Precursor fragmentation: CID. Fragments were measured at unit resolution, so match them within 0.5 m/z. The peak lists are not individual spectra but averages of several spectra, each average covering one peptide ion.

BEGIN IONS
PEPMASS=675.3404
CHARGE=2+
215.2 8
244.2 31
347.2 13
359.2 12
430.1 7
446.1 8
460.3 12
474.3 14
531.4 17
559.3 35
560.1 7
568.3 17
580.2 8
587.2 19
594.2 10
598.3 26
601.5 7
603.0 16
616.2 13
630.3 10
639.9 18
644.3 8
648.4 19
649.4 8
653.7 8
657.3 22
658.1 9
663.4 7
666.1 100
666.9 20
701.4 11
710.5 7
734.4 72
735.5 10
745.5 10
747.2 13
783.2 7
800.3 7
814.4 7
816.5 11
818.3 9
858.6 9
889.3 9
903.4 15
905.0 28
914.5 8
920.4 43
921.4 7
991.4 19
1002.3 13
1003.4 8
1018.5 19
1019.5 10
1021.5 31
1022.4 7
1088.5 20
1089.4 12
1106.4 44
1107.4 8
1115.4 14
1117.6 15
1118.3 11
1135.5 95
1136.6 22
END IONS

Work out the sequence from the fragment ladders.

The precursor at m/z 675.3404, charge 2+, has a neutral mass of 1348.666 Da.

The y series is read from the C-terminus and starts from water plus a proton (19.018):
y2 244.2: +225.2 = a mass that would fit K/Q + P
y3 359.2: +115.0 = D
y4 474.3: +115.1 = D
y5 587.2: +112.9 = L/I
y6 734.4: +147.2 = F
y7 920.4: +186.0 = W
y8 1021.5: +101.1 = T
y9 1135.5: +114.0 = N
Gap between the last y ion and the whole peptide (MH+): 214.2 = a mass that would fit D + V, or L/I + T

For the b series, read from the N-terminus and start from a proton (1.007):
b2 215.2: +214.2 = a mass that would fit D + V, or L/I + T
b4 430.1: +214.9 = a mass that would fit K/Q + S, or N + T
b5 616.2: +186.1 = W
b? 991.4: +375.2 = a gap of unknown composition
b? 1106.4: +115.0 = D
Final b -> MH+ less water: 225.3 = a mass that would fit K/Q + P

These steps get as far as {214.2}NTWFLDD{225.2}, leaving the gaps open. Any L could be I.

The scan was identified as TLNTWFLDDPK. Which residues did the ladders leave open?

Gap 214.2 -> TL (214.132)
Gap 225.2 -> PK (225.148)
Total: 1348.666 Da calculated, 1348.666 Da from the precursor.

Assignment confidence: firm
Labelled peaks:
ion	m/z
b2	215.2
y2	244.2
y3	359.2
b4	430.1
y4	474.3
y9-H2O(2+)	559.3
y9(2+)	568.3
y5	587.2
b5-H2O	598.3
b5	616.2
prec-H2O(2+)	666.1
y6	734.4
y6 13C	735.5
y7-NH3	903.4
y7	920.4
y7 13C	921.4
b8	991.4
y8	1021.5
y8 13C	1022.4
b9-H2O	1088.5
b9-H2O 13C	1089.4
b9	1106.4
b9 13C	1107.4
y9	1135.5
y9 13C	1136.6